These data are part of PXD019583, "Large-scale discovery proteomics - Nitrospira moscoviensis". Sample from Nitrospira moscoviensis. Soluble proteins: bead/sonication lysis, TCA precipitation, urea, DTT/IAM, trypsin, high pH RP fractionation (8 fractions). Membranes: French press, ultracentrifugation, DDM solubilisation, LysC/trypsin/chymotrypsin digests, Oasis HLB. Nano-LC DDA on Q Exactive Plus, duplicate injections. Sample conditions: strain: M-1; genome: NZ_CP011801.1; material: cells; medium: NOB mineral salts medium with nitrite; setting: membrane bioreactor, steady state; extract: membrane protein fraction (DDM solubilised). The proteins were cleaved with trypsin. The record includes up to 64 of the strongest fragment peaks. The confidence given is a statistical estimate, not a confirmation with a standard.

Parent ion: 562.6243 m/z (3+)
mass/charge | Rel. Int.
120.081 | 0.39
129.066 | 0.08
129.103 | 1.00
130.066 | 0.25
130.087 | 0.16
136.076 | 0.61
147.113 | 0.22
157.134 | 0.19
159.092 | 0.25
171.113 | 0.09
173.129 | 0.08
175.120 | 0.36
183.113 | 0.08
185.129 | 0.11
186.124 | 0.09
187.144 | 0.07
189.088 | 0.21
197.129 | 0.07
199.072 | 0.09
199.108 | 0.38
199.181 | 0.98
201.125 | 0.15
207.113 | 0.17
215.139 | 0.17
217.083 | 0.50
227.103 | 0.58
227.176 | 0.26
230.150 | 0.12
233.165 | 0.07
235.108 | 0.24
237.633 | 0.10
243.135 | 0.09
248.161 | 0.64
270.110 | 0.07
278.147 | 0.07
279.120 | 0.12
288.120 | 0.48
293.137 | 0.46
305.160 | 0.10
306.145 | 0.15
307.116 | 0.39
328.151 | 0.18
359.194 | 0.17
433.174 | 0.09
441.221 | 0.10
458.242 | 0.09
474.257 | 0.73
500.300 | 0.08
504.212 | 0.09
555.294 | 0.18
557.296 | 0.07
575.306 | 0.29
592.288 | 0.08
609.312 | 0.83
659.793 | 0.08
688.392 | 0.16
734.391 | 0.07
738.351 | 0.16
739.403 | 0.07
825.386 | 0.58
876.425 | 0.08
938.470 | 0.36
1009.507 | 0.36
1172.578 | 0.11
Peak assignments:
y(1)	175.120
y(3)	441.221
y(5)	609.312
y(5) 2+	305.160
y(6)	738.351
y(7)	825.386
y(8)	938.470
y(9)	1009.507
y(10)	1172.578
b(2)	227.176
y(5)-NH3	592.288
a(2)	199.181
int. SEA-H2O	270.110
int. SEA	288.120
int. AYA	306.145
immonium Y	136.076
Peptide: LLSEAYALSEPAHER - near certain
PTMs: none
Intensity explained: 36%
Bond coverage: 9 of 14
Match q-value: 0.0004
Protein match: Uncharacterized protein (NITMOv2_0793, A0A0K2G8E1)
Location: 322-336
Stretches of unproven order: S3-A5, P11-A12, H13-E14
Likely interfering peptide: KGWKQWM(ox)DDGSPELTPETK (4+, m/z 563.02): y(1) 147.113, b(2) 186.124, y(2) 248.161, y(4) 474.257, b(4) 500.300, y(5) 575.306, y(6) 688.392